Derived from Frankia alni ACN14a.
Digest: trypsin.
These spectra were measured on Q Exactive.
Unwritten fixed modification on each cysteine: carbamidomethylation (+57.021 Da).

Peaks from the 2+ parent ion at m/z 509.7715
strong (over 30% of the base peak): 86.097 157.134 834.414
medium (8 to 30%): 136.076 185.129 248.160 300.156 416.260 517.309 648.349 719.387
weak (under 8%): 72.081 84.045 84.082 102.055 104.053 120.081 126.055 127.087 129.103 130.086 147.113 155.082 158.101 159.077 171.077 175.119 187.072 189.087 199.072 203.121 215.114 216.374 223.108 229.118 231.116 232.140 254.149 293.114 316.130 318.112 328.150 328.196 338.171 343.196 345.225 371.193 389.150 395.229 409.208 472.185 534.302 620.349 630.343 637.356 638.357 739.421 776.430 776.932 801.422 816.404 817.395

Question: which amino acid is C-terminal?
That is arginine (R).

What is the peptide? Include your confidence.
#1 AIDAMTAIGR - near certain

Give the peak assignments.
imm(L/I)	86.097
imm(M)	104.053
a2	157.134
DA-CO internal	159.077
y1	175.119
b2	185.129
DA internal	187.072
y2-NH3	215.114
ID internal	229.118
y2	232.140
b3	300.156
DAM internal	318.112
y3-NH3	328.196
a4	343.196
y3	345.225
b4	371.193
y4	416.260
y5	517.309
y6-H2O	630.343
y6	648.349
y7	719.387
y8-H2O	816.404
y8	834.414

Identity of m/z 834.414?
m/z 834.414 is identified as y8, representing the last 8 residues (DAMTAIGR), charge 1+.